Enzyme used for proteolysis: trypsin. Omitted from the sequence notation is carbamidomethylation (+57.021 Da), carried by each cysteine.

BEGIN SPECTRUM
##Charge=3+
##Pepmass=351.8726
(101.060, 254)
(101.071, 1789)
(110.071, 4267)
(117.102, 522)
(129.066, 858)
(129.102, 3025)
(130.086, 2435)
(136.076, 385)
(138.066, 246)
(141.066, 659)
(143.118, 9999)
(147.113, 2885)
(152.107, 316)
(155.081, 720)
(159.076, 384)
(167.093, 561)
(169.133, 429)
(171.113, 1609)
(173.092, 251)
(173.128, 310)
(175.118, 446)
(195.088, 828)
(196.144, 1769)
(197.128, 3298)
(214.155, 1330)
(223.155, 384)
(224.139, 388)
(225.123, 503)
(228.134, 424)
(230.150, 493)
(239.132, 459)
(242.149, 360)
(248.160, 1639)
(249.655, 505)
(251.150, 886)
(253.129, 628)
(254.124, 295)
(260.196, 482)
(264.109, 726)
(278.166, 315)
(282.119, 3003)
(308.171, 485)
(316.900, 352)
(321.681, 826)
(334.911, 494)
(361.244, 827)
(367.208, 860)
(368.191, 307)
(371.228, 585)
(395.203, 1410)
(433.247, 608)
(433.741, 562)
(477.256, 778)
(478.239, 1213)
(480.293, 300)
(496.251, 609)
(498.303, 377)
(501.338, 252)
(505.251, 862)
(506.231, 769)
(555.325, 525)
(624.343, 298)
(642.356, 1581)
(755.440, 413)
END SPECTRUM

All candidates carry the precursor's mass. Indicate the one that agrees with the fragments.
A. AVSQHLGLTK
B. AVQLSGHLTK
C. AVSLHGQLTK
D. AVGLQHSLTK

The answer is B. The counts of b and y ions that match are 4 for A, 11 for B, 5 for C and 5 for D.

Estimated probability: 0.99
Labelled peaks: 101.071 immonium Q | 110.071 immonium H | 129.102 y1-H2O | 130.086 y1-NH3 | 143.118 a2 | 147.113 y1 | 167.093 int(GH-CO) | 171.113 b2 | 195.088 int(GH) | 214.155 int(QL-CO) | 223.155 int(HL-CO) | 228.134 int(VQ) | 230.150 y2-H2O | 242.149 int(QL) | 248.160 y2 | 249.655 y4++ | 251.150 int(HL) | 264.109 int(SGH-H2O) | 278.166 y5++ | 282.119 int(SGH) | 308.171 int(GHL) | 321.681 y6++ | 361.244 y3 | 395.203 int(LSGH) | 433.247 y8-H2O++ | 433.741 y8-NH3++ | 480.293 y4-H2O | 498.303 y4 | 555.325 y5 | 624.343 y6-H2O | 642.356 y6 | 755.440 y7